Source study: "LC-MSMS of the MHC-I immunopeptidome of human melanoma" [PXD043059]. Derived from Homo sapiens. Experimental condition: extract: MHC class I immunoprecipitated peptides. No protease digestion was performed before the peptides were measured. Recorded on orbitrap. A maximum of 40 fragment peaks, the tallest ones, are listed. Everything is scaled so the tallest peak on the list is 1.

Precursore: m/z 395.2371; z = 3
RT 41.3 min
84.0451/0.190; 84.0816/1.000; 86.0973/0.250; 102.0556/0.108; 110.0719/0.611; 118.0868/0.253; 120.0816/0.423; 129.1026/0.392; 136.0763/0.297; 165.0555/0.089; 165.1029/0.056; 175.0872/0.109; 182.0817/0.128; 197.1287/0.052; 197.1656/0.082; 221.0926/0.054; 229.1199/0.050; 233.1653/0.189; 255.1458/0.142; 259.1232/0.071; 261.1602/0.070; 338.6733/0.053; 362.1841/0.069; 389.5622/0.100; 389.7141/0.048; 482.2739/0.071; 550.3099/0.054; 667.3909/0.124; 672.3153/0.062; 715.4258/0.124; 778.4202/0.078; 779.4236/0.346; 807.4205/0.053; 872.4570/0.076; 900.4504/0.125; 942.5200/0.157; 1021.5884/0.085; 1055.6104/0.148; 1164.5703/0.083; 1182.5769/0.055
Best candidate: KLFQGKNIHV
Probability correct: 0.99
Elemental formula: C55H90N16O13 | Precursor error: +1.8 ppm | Organism: Homo sapiens | Order not shown by the fragments: F3-Q4, G5-K6, N7-I8
Labelled peaks: Imm-Q-NH3 = 84.0451, Imm-K-NH3 = 84.0816, Imm-L/I = 86.0973, Imm-H = 110.0719, y1 = 118.0868, Imm-F = 120.0816, y2 = 255.1458, precursor-NH3+++ = 389.5622, y7-NH3++ = 389.7141, y4 = 482.2739, y6 = 667.3909, y7-NH3 = 778.4202, y8 = 942.5200, y9 = 1055.6104